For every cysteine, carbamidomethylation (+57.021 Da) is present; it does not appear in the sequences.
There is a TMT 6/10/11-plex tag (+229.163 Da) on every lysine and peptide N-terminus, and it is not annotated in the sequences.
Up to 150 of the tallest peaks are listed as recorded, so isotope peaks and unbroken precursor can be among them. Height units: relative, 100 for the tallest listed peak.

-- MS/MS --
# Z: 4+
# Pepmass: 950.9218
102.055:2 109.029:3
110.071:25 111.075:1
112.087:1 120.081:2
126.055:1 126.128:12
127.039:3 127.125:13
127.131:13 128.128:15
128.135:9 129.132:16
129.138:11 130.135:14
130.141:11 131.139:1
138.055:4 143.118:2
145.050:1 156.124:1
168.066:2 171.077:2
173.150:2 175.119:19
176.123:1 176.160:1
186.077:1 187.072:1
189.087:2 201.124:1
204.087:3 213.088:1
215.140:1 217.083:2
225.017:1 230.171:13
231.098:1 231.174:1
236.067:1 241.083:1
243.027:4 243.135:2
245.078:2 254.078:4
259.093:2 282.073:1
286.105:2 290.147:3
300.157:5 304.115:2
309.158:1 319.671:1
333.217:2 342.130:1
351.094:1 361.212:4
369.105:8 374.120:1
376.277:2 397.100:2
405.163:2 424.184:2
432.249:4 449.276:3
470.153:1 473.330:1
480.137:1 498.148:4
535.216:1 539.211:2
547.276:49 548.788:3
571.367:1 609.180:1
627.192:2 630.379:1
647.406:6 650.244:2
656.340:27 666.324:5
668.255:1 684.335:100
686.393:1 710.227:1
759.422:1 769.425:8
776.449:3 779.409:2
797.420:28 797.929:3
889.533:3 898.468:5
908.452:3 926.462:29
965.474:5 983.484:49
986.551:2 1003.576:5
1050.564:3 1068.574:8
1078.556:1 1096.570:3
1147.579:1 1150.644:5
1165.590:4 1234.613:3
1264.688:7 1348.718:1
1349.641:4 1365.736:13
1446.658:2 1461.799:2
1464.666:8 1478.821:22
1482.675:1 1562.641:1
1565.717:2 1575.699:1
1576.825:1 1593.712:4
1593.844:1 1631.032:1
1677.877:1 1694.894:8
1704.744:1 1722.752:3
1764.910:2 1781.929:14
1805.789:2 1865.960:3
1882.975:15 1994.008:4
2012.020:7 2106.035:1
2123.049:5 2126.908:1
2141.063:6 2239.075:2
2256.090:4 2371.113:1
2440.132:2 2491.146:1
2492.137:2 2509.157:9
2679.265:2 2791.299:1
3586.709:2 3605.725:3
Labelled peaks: 175.12 = y1 +R, 290.15 = y2 +D, 647.41 = y3 +K, 776.45 = y4 +E, 889.53 = y5 +L, 1003.58 = y6 +N, 1150.64 = y7 +F, 1264.69 = y8 +N, 1365.74 = y9 +T, 1478.82 = y10 +I, 1593.84 = y11 +D, 1694.89 = y12 +T, 1781.93 = y13 +S, 1882.98 = y14 +T, 2012.02 = y15 +E, 2141.06 = y16 +E, 2256.09 = y17 +D, 2371.11 = y18 +D, 361.21 = b1 +M, 432.25 = b2 +A, 547.28 = b3 +D, 684.34 = b4 +H, 797.42 = b5 +L, 926.46 = b6 +E, 983.48 = b7 +G, 1096.57 = b8 +L, 548.79 = b8²⁺, 630.38 = y3-NH3, 759.42 = y4-NH3, 986.55 = y6-NH3, 1348.72 = y9-NH3, 1461.80 = y10-NH3, 1576.83 = y11-NH3, 1677.88 = y12-NH3, 1764.91 = y13-NH3, 1865.96 = y14-NH3, 1994.01 = y15-H2O, 2123.05 = y16-H2O, 2239.08 = y17-NH3, 2440.13 = y19-H3PO4, 666.32 = b4-H2O, 779.41 = b5-H2O, 908.45 = b6-H2O, 965.47 = b7-H2O, 1078.56 = b8-H2O, 1165.59 = b9-H3PO4, 1562.64 = b12-H3PO4, 333.22 = a1, 656.34 = a4, 769.43 = a5, 898.47 = a6, 1068.57 = a8, 171.08 = internal TS-H2O, 187.07 = internal AD, 189.09 = internal TS, 213.09 = internal ET-H2O, 215.14 = internal IT, 217.08 = internal TD, 231.10 = internal ET, 241.08 = internal EE-H2O, 243.14 = internal LE, 245.08 = internal DE, 259.09 = internal EE, 286.11 = internal STD-H2O, 300.16 = internal LEG, 304.12 = internal STD, 374.12 = internal DEE, 405.16 = internal TSTD, 102.06 = imm E, 110.07 = imm H, 112.09 = imm R-NH3, 120.08 = imm F, 230.17 = cleaved tag, 126.13 = tag reporter, 127.13 = tag reporter, 127.13 = tag reporter, 128.13 = tag reporter, 128.14 = tag reporter, 129.13 = tag reporter, 129.14 = tag reporter, 130.14 = tag reporter, 130.14 = tag reporter, 131.14 = tag reporter, 111.08 = imm H M+1, 176.12 = y1 M+1, 231.17 = cleaved tag M+1
Suggested sequence: MADHLEGLS[Phospho]S[Phospho]DDEETSTDITNFNLEKDR - 0.99
Error: +0.1 ppm
Matched intensity: 83%
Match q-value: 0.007
Species: Homo sapiens
Order not fixed by the main ion series: none

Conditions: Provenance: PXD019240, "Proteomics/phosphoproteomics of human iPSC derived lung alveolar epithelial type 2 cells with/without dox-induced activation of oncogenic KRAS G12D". The biological material was derived from Homo sapiens. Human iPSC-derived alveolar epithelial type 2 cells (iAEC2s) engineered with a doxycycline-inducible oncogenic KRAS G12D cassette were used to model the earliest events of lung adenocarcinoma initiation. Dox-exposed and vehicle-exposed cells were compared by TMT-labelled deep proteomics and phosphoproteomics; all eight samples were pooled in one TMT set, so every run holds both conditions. The sample: strain: iPSC line with NKX2-1 GFP and SFTPC tdTomato reporters; material: iPSC-derived alveolar epithelial type 2 cells; genotype: doxycycline-inducible KRAS G12D in AAVS1; extract: phosphopeptide enrichment; tmt mix: doxycycline vs vehicle. For digestion, trypsin was used. The instrument was Q Exactive HF-X. Fragments with a clear isotope pattern were recalculated as singly charged ions.